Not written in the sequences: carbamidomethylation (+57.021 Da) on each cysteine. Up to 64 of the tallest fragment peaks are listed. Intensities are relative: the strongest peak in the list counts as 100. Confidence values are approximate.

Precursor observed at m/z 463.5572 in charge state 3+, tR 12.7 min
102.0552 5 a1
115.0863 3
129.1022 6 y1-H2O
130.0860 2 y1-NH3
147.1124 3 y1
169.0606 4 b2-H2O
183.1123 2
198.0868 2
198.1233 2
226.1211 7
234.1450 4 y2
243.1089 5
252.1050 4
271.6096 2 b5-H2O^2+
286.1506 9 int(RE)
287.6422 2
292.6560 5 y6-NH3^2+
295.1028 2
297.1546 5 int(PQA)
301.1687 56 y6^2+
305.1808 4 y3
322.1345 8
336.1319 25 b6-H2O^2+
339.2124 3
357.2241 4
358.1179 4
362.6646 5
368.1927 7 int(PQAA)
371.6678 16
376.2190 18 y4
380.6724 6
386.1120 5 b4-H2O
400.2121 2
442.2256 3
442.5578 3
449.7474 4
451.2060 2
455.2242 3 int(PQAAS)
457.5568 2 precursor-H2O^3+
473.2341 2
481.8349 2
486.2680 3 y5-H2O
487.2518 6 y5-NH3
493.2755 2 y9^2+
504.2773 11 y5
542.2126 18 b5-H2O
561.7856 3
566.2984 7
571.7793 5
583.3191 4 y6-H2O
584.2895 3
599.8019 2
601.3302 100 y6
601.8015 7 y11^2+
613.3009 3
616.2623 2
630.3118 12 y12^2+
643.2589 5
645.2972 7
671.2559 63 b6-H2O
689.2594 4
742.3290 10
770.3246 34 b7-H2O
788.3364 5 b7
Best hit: EGGCREVPQAASK [99%]
Modifications: only the fixed ones | Elemental formula: C55H93N19O21S | Share of listed intensity explained: 75% | Backbone bonds with an ion: 9 of 12 | Measured neutral mass: 1387.650 Da | Order not fixed by the main ion series: G3-C4, R5-V7

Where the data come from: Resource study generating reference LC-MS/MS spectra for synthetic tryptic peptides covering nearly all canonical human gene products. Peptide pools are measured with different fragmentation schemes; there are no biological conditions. The sample: run type: standard. The spectra were recorded with HCD fragmentation. The sample consists of synthetic peptides.